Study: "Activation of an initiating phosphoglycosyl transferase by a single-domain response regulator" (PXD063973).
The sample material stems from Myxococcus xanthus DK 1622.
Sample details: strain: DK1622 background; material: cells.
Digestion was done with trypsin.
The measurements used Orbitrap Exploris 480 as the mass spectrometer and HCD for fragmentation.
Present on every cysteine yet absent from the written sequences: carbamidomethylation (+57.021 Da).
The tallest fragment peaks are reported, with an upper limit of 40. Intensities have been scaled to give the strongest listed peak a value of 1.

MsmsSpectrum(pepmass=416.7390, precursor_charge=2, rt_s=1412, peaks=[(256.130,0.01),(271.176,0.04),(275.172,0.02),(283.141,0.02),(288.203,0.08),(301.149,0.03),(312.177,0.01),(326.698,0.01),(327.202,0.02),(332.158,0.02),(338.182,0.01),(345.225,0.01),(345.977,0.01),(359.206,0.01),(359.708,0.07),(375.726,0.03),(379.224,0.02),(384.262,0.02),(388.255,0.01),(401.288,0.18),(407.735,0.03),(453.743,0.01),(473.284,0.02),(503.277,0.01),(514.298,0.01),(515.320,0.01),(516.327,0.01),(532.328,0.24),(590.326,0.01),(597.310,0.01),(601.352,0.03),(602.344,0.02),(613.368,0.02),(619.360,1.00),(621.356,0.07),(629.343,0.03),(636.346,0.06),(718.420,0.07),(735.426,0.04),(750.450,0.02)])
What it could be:
#1 GGVSMLLR: 0.99
Mods: none
Calculated monoisotopic mass: 831.4637 Da
Mass error: -0.3 ppm
Matched intensity: 71%
Cleavages seen: 4 of 7
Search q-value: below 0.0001
Organism: Myxococcus xanthus
Observed mass: 831.463 Da
Order not fixed by the main ion series: G1-V3, L7-R8
Ion assignments:
288.203	y2 +LR
401.288	y3 +L
532.328	y4 +M
619.360	y5 +S
301.149	b4
271.176	y2-NH3
384.262	y3-NH3
601.352	y5-H2O
379.224	y7-H2O(2+)
283.141	b4-H2O
407.735	prec-H2O(2+)